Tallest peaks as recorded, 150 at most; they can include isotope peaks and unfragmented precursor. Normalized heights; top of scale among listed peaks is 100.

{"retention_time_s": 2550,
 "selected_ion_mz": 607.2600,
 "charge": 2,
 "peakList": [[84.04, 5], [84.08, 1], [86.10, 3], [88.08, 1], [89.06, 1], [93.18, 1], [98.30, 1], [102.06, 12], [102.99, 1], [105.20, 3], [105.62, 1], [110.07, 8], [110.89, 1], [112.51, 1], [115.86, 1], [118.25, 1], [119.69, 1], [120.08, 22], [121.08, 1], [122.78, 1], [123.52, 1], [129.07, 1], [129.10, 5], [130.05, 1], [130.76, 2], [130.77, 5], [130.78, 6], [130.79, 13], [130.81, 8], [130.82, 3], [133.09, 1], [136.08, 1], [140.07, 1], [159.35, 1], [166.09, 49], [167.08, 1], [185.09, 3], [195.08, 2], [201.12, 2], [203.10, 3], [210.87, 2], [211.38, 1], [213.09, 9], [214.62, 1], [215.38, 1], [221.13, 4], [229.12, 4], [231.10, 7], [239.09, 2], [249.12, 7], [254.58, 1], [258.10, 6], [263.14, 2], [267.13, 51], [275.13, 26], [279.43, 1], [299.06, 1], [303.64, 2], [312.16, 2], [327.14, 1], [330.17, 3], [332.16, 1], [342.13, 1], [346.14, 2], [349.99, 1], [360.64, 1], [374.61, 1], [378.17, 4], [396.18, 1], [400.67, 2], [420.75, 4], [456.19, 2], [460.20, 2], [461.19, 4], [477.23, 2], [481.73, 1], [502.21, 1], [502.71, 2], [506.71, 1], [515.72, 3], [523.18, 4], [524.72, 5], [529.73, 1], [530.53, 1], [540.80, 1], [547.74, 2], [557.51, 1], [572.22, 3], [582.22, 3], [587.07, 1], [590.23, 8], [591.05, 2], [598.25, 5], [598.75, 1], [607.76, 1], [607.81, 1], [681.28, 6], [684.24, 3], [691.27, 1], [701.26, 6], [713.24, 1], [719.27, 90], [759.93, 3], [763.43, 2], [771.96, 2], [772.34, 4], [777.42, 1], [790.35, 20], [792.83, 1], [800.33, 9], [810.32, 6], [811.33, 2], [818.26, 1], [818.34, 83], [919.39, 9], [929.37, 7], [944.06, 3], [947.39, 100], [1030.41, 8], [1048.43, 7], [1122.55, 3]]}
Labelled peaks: 947.39 = b8 | 719.27 = b6 | 818.34 = b7 | 267.13 = y2 | 166.09 = y1 | 275.13 = b2 | 120.08 = imm F | 790.35 = a7 | 102.06 = imm E | 800.33 = b7-H2O | 213.09 = ET-H2O internal | 919.39 = a8 | 590.23 = b5 | 1030.41 = b9-H2O | 110.07 = imm H | 249.12 = y2-H2O | 1048.43 = b9 | 231.10 = ET internal | 929.37 = b8-H2O | 701.26 = b6-H2O | 524.72 = b9++ | 84.04 = imm E-H2O | 598.25 = p-H2O++ | 378.17 = y3-H2O | 229.12 = EV internal | 461.19 = b4 | 515.72 = b9-H2O++ | 330.17 = VET internal | 203.10 = ET-CO internal | 572.22 = b5-H2O | 400.67 = b7-H2O++ | 477.23 = y4-H2O | 201.12 = EV-CO internal | 312.16 = VET-H2O internal | 598.75 = p-H2O++ isotope | 529.73 = y9-H2O++ | 396.18 = y3 | 121.08 = imm F isotope
Top hit: HHGEEEVETF [very high, 99%]
Elemental formula: C52H72N14O20; Theoretical neutral mass: 1212.5047 Da; Explained intensity: 79%; Backbone bonds with an ion: 7 of 9; Order taken from the database: G3-E4

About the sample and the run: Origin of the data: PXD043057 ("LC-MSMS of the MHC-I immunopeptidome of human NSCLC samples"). The biological material was derived from Homo sapiens. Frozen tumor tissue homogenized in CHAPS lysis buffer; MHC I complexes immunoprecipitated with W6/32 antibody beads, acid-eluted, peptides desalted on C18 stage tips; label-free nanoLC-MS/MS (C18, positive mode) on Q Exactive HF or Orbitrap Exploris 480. Sample conditions: material: lung tumor tissue; clinical group: non-small cell lung carcinoma; extract: MHC class I immunoprecipitation (W6/32), eluted peptides. Proteolytic digestion was not part of the sample preparation.